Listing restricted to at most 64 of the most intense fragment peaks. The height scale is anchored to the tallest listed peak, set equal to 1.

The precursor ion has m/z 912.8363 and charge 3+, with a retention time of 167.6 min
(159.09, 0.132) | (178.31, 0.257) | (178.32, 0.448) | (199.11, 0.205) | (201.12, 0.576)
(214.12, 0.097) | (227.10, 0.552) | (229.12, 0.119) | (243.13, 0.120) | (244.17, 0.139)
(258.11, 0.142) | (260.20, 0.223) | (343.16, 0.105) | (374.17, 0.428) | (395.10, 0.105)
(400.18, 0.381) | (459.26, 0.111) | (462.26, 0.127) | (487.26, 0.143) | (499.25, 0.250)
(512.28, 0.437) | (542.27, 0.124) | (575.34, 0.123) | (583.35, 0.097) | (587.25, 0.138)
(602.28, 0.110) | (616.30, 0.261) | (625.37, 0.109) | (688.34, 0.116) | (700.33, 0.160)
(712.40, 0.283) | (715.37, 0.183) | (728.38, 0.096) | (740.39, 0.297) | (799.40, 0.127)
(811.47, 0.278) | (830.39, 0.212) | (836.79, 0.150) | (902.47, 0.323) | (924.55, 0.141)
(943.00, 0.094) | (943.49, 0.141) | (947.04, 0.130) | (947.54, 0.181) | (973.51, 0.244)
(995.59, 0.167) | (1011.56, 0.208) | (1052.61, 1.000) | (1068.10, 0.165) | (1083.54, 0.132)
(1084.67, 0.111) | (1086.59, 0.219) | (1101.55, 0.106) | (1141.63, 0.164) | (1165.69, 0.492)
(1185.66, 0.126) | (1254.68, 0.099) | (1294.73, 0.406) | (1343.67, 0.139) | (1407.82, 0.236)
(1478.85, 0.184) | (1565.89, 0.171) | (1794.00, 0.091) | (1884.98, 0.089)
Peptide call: DLPEFIEVDLSALEIGAIVHLSDLK
Match confidence: low, 60%
Could also be: DLPEFIEVDLSALEIGAIVHLSDIK - very low, 30%
Neutral mass: 2735.487 Da
Peak assignments (top candidate):
1052.61 y10
201.12 a2
227.10 internal-PE
1165.69 y11
374.17 internal-PEF
1294.73 y12
712.40 y6
811.47 y7
616.30 internal-PEFIE
1407.82 y13
260.20 y2
1011.56 y19++
199.11 internal-PE-CO
1478.85 y14
715.37 b6
947.54 y18++ isotope
1565.89 y15
995.59 y9
1068.10 y20++
1141.63 y21++
836.79 y23+++
487.26 internal-LPEF
924.55 y8
947.04 y18++
462.26 y4
575.34 y5
243.13 internal-IE
229.12 b2
602.28 b5
1254.68 y23++
583.35 y11++
1794.00 y17

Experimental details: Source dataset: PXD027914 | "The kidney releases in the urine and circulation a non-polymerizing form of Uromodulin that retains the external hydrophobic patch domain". Recorded for this sample: organism: Homo sapiens; method: Orbitrap Fusion Lumos, trypsin digest, EThcD. Protein digestion was performed with trypsin. Fragmentation: HCD.